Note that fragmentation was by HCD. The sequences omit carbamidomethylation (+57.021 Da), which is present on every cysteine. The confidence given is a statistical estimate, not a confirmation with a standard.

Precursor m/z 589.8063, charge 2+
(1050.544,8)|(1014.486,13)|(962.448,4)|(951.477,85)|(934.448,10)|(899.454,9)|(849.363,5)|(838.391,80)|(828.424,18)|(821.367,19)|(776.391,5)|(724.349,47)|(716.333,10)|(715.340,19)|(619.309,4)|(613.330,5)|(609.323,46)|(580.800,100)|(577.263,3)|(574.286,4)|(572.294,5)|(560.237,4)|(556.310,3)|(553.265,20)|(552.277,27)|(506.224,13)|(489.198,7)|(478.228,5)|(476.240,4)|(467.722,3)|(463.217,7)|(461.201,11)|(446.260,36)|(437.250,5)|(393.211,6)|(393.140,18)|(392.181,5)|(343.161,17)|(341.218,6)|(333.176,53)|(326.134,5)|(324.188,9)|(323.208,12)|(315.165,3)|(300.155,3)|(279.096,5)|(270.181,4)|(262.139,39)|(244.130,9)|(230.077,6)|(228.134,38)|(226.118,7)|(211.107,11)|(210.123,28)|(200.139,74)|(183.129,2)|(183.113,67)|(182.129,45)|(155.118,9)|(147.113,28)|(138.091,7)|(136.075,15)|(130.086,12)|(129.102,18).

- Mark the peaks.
  y1	147.11
y2	262.14
y3	333.18
y4	446.26
y5	609.32
y6	724.35
y7	838.39
y8	951.48
y8++	476.24
y9	1050.54
b2	228.13
b3	341.22
y1-H2O	129.10
y1-NH3	130.09
y2-H2O	244.13
y3-H2O	315.17
y7-NH3	821.37
y8-NH3	934.45
b2-H2O	210.12
b2-NH3	211.11
b3-H2O	323.21
b3-NH3	324.19
b4-H2O	437.25
b5-H2O	552.28
b5-NH3	553.27
b6-H2O	715.34
b7-H2O	828.42
b8-H2O	899.45
b9-H2O	1014.49
a2	200.14
p-H2O++	580.80
int ND	230.08
int DY	279.10
int LAD	300.16
int LND	343.16
int DYL	392.18
int NDY	393.14
int DYLA	463.22
int LNDY	506.22
imm(Y)	136.08

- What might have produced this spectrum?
  QVLNDYLADK
Confidence in the match: 99%

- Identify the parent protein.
  Elongation factor 1-beta (EEF1B2, P24534), residues 13 to 22.

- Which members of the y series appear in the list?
  y1, y2, y3, y4, y5, y6, y7, y8 and y9.

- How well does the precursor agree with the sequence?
  From the calculated m/z, 589.8062, an error of +0.1 ppm follows.

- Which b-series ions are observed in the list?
  b2 and b3.